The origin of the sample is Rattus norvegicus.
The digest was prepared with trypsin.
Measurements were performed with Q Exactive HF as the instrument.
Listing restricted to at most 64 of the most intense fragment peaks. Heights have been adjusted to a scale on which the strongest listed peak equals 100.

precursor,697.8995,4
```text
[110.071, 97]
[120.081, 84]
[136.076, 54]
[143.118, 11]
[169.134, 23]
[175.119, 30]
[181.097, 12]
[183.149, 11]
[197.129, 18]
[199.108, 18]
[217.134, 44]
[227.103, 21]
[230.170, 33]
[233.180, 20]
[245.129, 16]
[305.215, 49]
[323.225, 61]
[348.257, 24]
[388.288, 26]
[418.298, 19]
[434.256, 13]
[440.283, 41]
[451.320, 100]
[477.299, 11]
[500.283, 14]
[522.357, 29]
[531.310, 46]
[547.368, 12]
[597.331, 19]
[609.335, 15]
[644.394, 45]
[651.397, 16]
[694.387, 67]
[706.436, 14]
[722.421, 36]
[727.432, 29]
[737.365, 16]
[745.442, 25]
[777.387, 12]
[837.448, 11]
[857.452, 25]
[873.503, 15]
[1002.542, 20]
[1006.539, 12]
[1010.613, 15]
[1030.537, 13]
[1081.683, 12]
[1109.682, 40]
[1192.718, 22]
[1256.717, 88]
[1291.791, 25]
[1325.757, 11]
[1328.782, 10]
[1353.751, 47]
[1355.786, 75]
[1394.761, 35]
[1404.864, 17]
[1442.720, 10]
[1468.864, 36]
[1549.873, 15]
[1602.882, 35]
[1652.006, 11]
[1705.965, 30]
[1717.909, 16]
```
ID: [+304.2071]-EDSTPSK[+304.2071]PVVGIIYPPPEVR
Conf.: 99%
Error: +0.8 ppm
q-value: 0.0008
Protein match: Splicing factor 3A subunit 1 (Sf3a1, D3ZQM0)
Position in protein: 31-50
Observed mass: 2787.569 Da
Ion assignments: {"175.119": "y1", "500.283": "y4", "597.331": "y5", "694.387": "y6", "857.452": "y7", "434.256": "b1", "737.365": "b4", "1353.751": "b7", "1549.873": "b9", "1705.965": "b11", "1325.757": "a7", "136.076": "Y immonium", "305.215": "whole tag"}